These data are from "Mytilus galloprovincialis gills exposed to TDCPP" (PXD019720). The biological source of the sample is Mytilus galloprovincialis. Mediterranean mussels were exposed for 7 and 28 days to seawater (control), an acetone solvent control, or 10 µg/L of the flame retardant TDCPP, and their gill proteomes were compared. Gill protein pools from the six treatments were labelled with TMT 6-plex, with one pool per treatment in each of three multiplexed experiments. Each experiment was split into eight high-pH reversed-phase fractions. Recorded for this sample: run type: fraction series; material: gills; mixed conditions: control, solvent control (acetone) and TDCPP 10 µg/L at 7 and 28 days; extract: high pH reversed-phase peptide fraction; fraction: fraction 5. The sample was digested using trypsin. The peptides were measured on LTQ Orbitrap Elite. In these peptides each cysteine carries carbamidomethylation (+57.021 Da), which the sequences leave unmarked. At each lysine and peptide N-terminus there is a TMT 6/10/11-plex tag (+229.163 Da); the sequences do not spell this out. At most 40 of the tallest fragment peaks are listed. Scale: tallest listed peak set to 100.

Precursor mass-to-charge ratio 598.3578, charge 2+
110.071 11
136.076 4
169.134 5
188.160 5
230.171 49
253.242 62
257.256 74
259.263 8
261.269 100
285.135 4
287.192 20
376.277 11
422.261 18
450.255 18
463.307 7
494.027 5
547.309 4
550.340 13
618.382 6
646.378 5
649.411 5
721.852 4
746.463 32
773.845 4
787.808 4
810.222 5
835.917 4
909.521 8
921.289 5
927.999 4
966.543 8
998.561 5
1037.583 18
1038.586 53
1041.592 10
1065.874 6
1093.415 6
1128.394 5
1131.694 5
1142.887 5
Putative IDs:
* GYPVSSK | high, 99%
Elemental formula: C49[13C]8H92N10[15N]2O15
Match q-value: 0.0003
Precursor neutral mass: 1194.701 Da
Residues the ladder does not order: none
Peak assignments:
| m/z | ion |
|---|---|
| 376.28 | y1 |
| 463.31 | y2 |
| 550.34 | y3 |
| 649.41 | y4 |
| 746.46 | y5 |
| 909.52 | y6 |
| 287.19 | b1 |
| 450.26 | b2 |
| 547.31 | b3 |
| 646.38 | b4 |
| 422.26 | a2 |
| 618.38 | a4 |
| 136.08 | imm. Y |
| 230.17 | intact tag |